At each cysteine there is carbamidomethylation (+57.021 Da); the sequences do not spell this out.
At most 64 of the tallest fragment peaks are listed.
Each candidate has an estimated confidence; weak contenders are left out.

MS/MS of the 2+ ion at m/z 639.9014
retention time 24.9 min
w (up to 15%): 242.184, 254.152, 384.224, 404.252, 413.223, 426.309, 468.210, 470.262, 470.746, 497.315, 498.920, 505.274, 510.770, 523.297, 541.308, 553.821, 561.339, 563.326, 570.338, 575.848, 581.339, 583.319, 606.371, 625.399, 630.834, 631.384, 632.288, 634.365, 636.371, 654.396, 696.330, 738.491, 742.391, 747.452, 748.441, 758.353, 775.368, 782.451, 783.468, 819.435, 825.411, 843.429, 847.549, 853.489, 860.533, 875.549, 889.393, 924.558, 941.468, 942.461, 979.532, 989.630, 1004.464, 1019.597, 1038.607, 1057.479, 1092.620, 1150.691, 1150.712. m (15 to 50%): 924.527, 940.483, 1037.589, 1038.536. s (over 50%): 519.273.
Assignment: KILAAQLHIGSK - very high, 99%
PTMs: none
Elemental formula: C58H103N17O15
Precursor mass error: +4.9 ppm
Bonds covered: 8 of 11
Measured neutral mass: 1277.788 Da
Annotation: y4 404.252, y5 541.308, y6 654.396, y7 782.451, y8 853.489, y9 924.527, y11 1150.691, y11^2+ 575.848, b2 242.184, b4 426.309, b6 625.399, b7 738.491, b8 875.549, y5-H2O 523.297, y6-H2O 636.371, y10-H2O 1019.597, a8 847.549, precursor-NH3^2+ 631.384

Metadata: The sample under study is from Adineta vaga. The sample: material: whole animal soluble protein extract. Enzyme: trypsin. Mass spectrometer used: timsTOF Pro.